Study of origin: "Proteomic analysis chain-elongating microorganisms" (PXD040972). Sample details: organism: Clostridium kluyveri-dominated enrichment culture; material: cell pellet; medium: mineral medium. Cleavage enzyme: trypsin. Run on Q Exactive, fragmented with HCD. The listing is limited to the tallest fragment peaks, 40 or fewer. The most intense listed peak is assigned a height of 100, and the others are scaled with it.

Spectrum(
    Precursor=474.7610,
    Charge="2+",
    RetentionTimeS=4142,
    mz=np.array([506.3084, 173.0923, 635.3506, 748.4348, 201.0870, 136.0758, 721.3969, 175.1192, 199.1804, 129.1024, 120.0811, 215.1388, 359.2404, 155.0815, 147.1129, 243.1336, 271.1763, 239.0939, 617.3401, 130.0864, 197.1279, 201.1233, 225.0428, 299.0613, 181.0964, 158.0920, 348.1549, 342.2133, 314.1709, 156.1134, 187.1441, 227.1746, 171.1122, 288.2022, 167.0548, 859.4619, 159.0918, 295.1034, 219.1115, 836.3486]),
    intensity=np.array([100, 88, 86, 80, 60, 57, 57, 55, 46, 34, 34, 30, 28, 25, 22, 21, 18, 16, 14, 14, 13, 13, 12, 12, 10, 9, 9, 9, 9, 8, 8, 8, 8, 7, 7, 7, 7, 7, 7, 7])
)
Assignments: y1 +R (175.12), y2 +L (288.20), y3 +A (359.24), y4 +F (506.31), y5 +E (635.35), y6 +I (748.43), b2 +AE (201.09), b3 +I (314.17), y1-17 (158.09), y2-17 (271.18), y3-17 (342.21), y5-18 (617.34), y7-18 (859.46), a2 (173.09), int EI-28 (215.14), int FA (219.11), int EI (243.13), int EFA (348.15), Imm-F (120.08)
Top candidate: AEIEFALR
Confidence: 0.99
Other candidates: -
Calculated monoisotopic mass: 947.5076 Da
Precursor mass error: -0.2 ppm
Share of listed intensity explained: 63%
Cleavages seen: 6 of 7
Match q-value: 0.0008
Residues the ladder does not order: A1-E2